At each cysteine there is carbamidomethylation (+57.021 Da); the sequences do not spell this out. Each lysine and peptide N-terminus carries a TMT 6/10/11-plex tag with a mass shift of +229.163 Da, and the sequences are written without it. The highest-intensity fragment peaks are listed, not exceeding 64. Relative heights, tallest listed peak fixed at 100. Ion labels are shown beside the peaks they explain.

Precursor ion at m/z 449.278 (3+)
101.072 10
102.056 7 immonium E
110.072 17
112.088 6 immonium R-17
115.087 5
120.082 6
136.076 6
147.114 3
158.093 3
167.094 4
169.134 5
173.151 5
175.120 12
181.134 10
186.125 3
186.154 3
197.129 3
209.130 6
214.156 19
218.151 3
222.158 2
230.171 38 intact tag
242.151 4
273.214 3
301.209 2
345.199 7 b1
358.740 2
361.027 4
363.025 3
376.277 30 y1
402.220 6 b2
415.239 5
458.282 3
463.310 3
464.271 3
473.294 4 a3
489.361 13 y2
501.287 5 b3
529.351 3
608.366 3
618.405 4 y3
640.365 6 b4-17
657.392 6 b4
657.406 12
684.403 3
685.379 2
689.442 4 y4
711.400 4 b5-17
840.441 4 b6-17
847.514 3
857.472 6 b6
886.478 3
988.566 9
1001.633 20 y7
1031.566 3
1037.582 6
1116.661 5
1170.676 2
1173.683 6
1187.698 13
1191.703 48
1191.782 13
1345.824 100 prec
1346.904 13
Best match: DGVRAELK (99%)
Modifications: only the fixed ones; Elemental formula: C53[13C]8H106N14[15N]2O17; Calculated mass: 1344.8131 Da; Share of listed intensity explained: 47%; Cleavages seen: 7 of 7; Species: Cupriavidus necator; Observed mass: 1344.812 Da; Order not fixed by the main ion series: none

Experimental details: Sample from Cupriavidus necator H16. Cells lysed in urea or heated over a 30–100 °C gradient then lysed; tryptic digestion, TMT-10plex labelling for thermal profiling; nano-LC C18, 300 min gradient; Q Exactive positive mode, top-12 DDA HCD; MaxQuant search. Sample conditions: strain: H16; material: cells. Protease for the digest: trypsin. Recorded on Q Exactive. Peaks come from MaxQuant's processed lists, in which most multiply charged fragments are given as 1+.